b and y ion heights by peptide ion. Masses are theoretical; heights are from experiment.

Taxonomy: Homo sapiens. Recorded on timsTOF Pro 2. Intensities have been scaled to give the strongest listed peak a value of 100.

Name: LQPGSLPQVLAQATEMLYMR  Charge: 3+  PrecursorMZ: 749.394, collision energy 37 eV
339.203,100 = b3 | 469.223,52 = y3
582.307,82 = y4 | 596.340,12 = b6
693.393,53 = b7 | 713.347,55 = y5
713.365,81 = y12++ | 821.452,47 = b8
825.921,43 = y14++ | 842.390,29 = y6
920.520,52 = b9 | 943.438,46 = y7
1003.016,35 = y18++ | 1014.475,46 = y8
1142.533,8 = y9 | 1213.570,66 = y10
1326.654,53 = y11

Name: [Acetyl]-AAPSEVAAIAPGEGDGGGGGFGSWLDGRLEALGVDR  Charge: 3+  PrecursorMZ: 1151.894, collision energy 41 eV
498.219,13 = b5 | 597.288,43 = b6
600.820,69 = y11++ | 668.325,23 = b7
739.362,100 = b8 | 852.446,49 = b9
923.483,30 = b10 | 924.474,27 = y17++
1263.622,23 = b14 | 1266.099,49 = y26++
1301.618,57 = y27++ | 1358.160,46 = y28++

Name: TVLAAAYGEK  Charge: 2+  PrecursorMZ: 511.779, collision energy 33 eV
201.123,84 = b2 | 314.207,53 = b3
333.177,55 = y3 | 496.240,100 = y4
567.277,28 = y5 | 638.314,61 = y6
709.352,68 = y7 | 822.436,61 = y8

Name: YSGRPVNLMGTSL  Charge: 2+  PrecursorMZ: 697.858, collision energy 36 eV
219.134,68 = y2 | 464.225,80 = b4
660.346,49 = b6 | 774.389,51 = b7
887.473,75 = b8 | 931.492,35 = y9
1018.514,39 = b9 | 1075.535,100 = b10
1176.583,51 = b11

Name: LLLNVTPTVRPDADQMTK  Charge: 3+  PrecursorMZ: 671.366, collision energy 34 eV
227.175,7 = b2 | 248.160,100 = y2
379.201,67 = y3 | 454.302,85 = b4
507.260,57 = y4 | 531.256,55 = y9++
553.371,23 = b5 | 622.286,52 = y5
679.840,63 = y12++ | 693.324,44 = y6
730.364,62 = y13++ | 779.898,67 = y14++
836.920,49 = y15++ | 893.462,74 = y16++
905.403,39 = y8 | 950.004,65 = y17++
1061.504,7 = y9

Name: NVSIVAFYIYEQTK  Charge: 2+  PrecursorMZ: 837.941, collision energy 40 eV
248.160,70 = y2 | 505.262,92 = y4
513.303,100 = b5 | 584.340,28 = b6
668.325,60 = y5 | 731.409,26 = b7
781.409,76 = y6 | 944.472,52 = y7
1091.541,32 = y8 | 1162.578,48 = y9
1261.646,56 = y10 | 1374.730,22 = y11

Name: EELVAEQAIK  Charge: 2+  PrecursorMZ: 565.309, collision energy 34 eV
259.092,10 = b2 | 331.234,23 = y3
372.177,42 = b3 | 459.293,69 = y4
471.245,14 = b4 | 588.335,34 = y5
659.372,45 = y6 | 758.441,100 = y7
871.525,39 = y8